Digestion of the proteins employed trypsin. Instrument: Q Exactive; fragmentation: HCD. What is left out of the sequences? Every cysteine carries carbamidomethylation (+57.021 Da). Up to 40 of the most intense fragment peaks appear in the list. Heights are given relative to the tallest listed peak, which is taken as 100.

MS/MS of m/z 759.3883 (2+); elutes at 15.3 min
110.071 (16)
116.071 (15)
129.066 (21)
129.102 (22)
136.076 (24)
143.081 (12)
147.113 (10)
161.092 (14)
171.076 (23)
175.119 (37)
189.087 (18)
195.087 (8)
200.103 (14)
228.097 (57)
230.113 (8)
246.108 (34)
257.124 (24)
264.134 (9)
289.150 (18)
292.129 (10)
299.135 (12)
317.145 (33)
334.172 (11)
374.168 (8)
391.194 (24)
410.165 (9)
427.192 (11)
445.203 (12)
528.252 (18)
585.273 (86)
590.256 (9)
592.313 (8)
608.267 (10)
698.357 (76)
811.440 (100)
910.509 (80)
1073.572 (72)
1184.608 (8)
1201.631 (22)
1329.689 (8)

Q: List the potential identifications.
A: STGAQYVILGHSER, probability 0.99

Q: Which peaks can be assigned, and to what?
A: 110.07 imm. H | 129.07 GA internal | 136.08 imm. Y | 161.09 a2 | 171.08 b2-18 | 175.12 y1 | 189.09 b2 | 195.09 GH internal | 200.10 AQ internal | 228.10 b3-18 | 230.11 TGA internal | 246.11 b3 | 257.12 GAQ internal | 264.13 QY-28 internal | 289.15 a4 | 292.13 QY internal | 299.14 b4-18 | 317.15 b4 | 374.17 y3-17 | 391.19 y3 | 427.19 b5-18 | 445.20 b5 | 528.25 y4 | 585.27 y5 | 590.26 b6-18 | 592.31 y10-18^2 | 608.27 b6 | 698.36 y6 | 811.44 y7 | 910.51 y8 | 1073.57 y9 | 1184.61 y10-17 | 1201.63 y10 | 1329.69 y12

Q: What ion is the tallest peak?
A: The m/z 811.440 peak is y7, meaning the last 7 residues (ILGHSER), charge 1+.